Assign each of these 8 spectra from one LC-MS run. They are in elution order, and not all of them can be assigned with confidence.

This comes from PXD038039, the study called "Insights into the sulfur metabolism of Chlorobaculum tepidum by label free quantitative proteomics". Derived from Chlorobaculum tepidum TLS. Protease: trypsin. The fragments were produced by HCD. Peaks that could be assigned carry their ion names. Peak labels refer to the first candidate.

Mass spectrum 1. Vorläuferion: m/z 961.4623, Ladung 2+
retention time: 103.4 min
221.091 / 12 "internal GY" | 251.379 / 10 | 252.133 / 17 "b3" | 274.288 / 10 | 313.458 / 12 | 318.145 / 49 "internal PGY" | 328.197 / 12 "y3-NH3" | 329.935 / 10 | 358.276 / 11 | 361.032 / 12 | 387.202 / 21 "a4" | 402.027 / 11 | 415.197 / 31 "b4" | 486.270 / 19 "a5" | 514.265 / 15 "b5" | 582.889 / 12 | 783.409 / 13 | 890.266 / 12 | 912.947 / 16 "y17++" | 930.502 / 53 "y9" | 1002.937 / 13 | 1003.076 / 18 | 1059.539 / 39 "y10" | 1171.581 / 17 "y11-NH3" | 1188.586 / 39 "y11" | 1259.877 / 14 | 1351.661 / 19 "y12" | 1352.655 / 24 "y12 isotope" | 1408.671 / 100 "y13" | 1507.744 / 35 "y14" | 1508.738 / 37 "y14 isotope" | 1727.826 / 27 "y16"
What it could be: {"PPGYVGYEEGGQLTEAVR": "90%"}
Monoisotopic mass: 1920.9218 Da
Precursor mass error: -6.1 ppm
Precursor neutral mass: 1920.910 Da
Order taken from the database: G10-R18

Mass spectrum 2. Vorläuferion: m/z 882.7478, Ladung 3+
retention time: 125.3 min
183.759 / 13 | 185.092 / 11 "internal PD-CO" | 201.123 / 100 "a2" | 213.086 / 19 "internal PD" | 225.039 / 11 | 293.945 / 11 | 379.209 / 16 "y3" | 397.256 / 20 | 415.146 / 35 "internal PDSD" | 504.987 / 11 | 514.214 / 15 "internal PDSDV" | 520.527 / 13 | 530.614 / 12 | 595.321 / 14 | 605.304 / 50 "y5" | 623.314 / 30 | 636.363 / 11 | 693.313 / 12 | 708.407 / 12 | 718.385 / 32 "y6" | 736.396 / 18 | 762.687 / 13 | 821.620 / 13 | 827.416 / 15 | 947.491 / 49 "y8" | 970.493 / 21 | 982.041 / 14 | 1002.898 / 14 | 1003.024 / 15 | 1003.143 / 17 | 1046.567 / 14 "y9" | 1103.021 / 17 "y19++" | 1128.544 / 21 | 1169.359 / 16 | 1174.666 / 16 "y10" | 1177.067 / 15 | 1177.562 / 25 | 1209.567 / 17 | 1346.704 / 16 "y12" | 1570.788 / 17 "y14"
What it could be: {"DIPDSDVWM[Oxidation]SHGDKVTQLPEGFR via the M+1 peak": "70%", "DIPDSDVW[Oxidation]MSHGDKVTQLPEGFR via the M+1 peak": "20%"}
Precursor neutral mass: 2645.222 Da (M+1 peak)

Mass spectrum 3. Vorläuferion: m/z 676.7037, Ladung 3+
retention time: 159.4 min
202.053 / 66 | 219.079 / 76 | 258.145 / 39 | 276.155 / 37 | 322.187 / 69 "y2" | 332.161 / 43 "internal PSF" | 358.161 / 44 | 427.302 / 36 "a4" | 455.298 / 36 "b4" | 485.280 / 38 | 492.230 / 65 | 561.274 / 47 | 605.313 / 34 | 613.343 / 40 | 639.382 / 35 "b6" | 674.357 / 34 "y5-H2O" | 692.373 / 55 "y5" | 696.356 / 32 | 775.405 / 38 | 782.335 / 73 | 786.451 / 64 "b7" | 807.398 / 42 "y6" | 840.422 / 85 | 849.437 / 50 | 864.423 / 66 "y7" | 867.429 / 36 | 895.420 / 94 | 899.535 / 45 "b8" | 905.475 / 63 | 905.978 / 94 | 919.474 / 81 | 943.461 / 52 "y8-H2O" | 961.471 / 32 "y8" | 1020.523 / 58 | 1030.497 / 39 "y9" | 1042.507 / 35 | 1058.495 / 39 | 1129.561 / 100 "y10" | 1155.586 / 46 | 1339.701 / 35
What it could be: {"KVNIPSFLVS[Dehydrated]PGDQIEFR": "85%"}
Monoisotopic mass: 2027.0840 Da
Precursor mass error: +2.6 ppm
Precursor neutral mass: 2027.089 Da
Order taken from the database: K1-I4, P5-S6, Q14-E16, F17-R18

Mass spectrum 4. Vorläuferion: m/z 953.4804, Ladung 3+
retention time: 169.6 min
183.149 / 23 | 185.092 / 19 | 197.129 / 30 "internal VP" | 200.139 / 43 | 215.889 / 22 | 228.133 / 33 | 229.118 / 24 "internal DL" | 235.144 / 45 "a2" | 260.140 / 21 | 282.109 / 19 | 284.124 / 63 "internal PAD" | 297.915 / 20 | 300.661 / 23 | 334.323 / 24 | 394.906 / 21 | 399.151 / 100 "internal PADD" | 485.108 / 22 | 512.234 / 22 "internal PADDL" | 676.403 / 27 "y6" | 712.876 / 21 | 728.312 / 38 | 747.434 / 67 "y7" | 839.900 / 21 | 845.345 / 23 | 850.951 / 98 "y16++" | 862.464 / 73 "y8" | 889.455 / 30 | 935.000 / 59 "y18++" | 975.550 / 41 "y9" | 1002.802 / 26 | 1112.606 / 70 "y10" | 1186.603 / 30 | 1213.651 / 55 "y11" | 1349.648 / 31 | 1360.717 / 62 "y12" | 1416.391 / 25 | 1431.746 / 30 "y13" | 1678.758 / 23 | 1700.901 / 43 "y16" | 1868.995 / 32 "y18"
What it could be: {"YVPADDLTDPAPATAFTHLDATTVLSR": "90%"}
Monoisotopic mass: 2857.4134 Da
Precursor mass error: +2.1 ppm
Precursor neutral mass: 2857.419 Da
Order taken from the database: Y1-D9, P10-A11, P12-T14, T22-R27

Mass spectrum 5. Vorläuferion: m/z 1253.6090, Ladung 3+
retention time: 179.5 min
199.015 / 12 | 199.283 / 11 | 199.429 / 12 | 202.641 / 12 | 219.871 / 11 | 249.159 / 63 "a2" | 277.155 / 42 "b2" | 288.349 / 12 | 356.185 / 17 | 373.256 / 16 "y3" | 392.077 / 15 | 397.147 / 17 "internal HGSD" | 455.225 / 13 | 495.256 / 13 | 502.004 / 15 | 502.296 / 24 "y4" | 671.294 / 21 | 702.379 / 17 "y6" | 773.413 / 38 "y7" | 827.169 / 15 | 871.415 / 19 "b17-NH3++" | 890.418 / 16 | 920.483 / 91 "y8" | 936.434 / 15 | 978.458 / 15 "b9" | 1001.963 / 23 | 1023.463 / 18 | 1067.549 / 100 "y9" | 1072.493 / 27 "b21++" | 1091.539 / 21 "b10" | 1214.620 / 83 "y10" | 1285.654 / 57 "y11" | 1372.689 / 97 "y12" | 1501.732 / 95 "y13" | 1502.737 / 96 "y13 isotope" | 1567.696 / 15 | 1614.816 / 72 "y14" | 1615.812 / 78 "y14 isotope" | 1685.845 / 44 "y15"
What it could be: {"LYADSKGENIIHGSDSAENAAIESAFFFAAEEVVR via the M+1 peak": "90%"}
Monoisotopic mass: 3756.7907 Da
Precursor neutral mass: 3757.805 Da (M+1 peak)
Order taken from the database: L1-Y2, A3-N9, I11-A20, A30-E31, V33-R35

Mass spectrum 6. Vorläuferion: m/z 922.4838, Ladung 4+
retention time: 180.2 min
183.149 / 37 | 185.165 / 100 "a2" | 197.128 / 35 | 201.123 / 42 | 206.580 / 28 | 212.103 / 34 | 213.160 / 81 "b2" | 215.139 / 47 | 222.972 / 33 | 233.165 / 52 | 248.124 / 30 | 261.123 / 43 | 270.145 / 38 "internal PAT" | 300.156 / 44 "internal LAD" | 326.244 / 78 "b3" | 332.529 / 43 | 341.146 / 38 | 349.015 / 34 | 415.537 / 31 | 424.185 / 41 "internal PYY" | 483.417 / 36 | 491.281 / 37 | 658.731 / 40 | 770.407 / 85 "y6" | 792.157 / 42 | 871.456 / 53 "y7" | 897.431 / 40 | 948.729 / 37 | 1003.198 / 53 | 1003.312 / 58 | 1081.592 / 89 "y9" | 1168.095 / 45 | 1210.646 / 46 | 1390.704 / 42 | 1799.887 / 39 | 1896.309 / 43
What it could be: {"VILVNSNPATIM[Oxidation]TDIELADATYIEPITPYYVTK via the M+2 peak": "55%"}
Precursor neutral mass: 3685.906 Da (M+2 peak)

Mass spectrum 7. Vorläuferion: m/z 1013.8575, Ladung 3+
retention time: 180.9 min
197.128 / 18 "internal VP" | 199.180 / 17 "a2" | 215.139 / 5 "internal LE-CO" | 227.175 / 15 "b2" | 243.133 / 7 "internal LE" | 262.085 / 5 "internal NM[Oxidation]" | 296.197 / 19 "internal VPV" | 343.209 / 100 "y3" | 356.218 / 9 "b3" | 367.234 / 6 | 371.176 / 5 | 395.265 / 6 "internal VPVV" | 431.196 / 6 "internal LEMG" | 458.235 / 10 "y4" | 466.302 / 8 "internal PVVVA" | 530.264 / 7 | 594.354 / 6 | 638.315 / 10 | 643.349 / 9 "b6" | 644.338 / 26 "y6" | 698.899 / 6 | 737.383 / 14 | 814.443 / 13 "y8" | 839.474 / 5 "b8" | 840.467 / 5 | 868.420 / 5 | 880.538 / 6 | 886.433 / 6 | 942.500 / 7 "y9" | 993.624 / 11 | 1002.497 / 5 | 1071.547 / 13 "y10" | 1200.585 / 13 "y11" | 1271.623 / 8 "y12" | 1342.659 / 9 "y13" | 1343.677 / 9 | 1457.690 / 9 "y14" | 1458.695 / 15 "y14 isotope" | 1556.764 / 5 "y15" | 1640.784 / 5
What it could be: {"LLEMGVPVVVALNM[Oxidation]VDAAEEQGISVDPAR via the M+1 peak": "98%"}
Monoisotopic mass: 3037.5464 Da
Precursor neutral mass: 3038.551 Da (M+1 peak)
Order taken from the database: M4-V6, P7-V8, V9-M14, G22-I23, S24-V25, P27-R29

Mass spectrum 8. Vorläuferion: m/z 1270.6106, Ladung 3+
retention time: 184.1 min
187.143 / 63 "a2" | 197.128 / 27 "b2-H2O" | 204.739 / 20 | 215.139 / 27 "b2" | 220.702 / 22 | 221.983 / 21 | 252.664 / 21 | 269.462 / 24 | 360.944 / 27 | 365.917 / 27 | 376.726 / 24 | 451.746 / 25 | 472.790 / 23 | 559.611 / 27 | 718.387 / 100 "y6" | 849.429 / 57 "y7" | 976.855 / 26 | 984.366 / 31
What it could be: {"TLPVPMMNVLNGGAHADNTVDFQEFM[Oxidation]IMPIGFER via the M+2 peak": "20%", "TLPVPM[Oxidation]MNVLNGGAHADNTVDFQEFMIMPIGFER via the M+2 peak": "15%", "TLPVPMM[Oxidation]NVLNGGAHADNTVDFQEFMIMPIGFER via the M+2 peak": "15%"}
Precursor neutral mass: 3808.810 Da (M+2 peak)